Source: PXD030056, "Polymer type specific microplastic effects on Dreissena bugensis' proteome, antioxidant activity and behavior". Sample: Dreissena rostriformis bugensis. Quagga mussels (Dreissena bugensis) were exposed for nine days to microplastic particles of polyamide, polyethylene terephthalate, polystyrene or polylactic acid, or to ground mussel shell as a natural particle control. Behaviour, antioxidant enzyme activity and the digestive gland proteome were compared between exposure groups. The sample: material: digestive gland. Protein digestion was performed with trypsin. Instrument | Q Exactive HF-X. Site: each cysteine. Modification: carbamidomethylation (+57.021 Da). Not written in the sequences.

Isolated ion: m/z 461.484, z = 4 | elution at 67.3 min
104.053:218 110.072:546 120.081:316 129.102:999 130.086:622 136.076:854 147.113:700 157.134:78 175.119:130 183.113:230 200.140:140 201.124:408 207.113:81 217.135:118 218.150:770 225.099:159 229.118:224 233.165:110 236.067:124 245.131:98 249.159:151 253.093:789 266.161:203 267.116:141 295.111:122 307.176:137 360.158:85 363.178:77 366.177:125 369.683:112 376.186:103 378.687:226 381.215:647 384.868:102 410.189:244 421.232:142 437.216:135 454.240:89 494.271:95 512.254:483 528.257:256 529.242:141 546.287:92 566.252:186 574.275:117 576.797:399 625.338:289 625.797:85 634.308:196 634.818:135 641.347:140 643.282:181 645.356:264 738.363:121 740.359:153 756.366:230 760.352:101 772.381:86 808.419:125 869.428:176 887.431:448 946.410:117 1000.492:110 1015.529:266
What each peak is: no assignments
Sequence: unknown
Measured neutral mass: 1841.907 Da